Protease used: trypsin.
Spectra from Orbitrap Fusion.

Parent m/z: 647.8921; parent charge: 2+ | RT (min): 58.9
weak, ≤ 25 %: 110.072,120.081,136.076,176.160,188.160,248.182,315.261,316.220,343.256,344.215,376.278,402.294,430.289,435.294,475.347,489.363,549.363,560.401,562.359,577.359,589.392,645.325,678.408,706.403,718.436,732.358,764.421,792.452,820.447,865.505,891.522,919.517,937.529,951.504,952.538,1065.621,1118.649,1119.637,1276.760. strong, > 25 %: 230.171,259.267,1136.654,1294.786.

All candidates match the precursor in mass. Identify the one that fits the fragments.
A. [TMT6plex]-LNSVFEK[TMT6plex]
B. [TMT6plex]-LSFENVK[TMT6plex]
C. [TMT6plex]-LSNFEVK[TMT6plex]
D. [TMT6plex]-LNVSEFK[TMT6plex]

B, i.e. [TMT6plex]-LSFENVK[TMT6plex].

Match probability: 99%
Assignments: 1294.786 = parent, 230.171 = cleaved tag, 376.278 = y1, 820.447 = b5, 952.538 = y6, 706.403 = b4, 315.261 = a1, 343.256 = b1, 430.289 = b2, 589.392 = y3, 919.517 = b6, 475.347 = y2, 718.436 = y4, 865.505 = y5, 577.359 = b3, 678.408 = a4, 549.363 = a3, 792.452 = a5, 891.522 = a6, 120.081 = imm F, 402.294 = a2